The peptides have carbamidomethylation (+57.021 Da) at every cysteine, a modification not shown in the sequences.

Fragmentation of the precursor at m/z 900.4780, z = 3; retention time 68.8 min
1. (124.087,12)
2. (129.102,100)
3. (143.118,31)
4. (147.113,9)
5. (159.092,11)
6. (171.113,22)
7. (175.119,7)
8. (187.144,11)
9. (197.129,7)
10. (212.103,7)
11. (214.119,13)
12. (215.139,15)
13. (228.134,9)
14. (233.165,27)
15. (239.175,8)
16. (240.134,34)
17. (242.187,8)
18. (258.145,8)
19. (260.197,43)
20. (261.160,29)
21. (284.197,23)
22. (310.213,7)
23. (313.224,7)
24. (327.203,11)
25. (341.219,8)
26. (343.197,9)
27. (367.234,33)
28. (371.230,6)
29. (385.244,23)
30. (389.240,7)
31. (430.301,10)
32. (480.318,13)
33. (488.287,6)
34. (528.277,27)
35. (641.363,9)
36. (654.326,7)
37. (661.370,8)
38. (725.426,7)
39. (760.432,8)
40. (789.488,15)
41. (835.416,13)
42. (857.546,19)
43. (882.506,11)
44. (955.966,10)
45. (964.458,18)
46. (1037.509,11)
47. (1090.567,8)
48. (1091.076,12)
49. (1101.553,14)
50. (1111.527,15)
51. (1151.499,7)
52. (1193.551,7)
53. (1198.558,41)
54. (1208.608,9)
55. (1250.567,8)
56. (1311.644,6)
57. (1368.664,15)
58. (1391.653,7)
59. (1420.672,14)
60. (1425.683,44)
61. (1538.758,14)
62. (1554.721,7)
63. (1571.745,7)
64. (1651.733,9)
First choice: GILTLKYPIEHGIITNWDDMEKI
ID confidence: 0.99
Mods: none
Formula: C124H195N29O36S
Theoretical neutral mass: 2698.4040 Da
Cleavages seen: 12 of 22
Annotation:
m/z 260.197: y2+
m/z 367.234: b4-H2O+
m/z 143.118: a2+
m/z 385.244: b4+
m/z 284.197: b3+
m/z 171.113: b2+
m/z 789.488: b7+
m/z 1101.553: y18++
m/z 480.318: b5-H2O+
m/z 1091.076: b19++ 13C
m/z 159.092: imm. W
m/z 882.506: b16++
m/z 1037.509: y17++
m/z 955.966: y16++
m/z 1208.608: y20++
m/z 242.187: y2-H2O+
m/z 1090.567: b19++
m/z 1571.745: y13+
m/z 389.240: y3+
m/z 1151.499: y9+
m/z 1554.721: y13-NH3+
m/z 371.230: y3-H2O+

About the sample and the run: Sample source (organism): Homo sapiens. Recorded for this sample: clinical group: histologically normal; time: adult; material: natural killer cells; extract: basic reversed-phase peptide fractionation; method: basic reversed-phase fractionation, LTQ Orbitrap Elite; fraction: 26. The peptide ions were fragmented by HCD.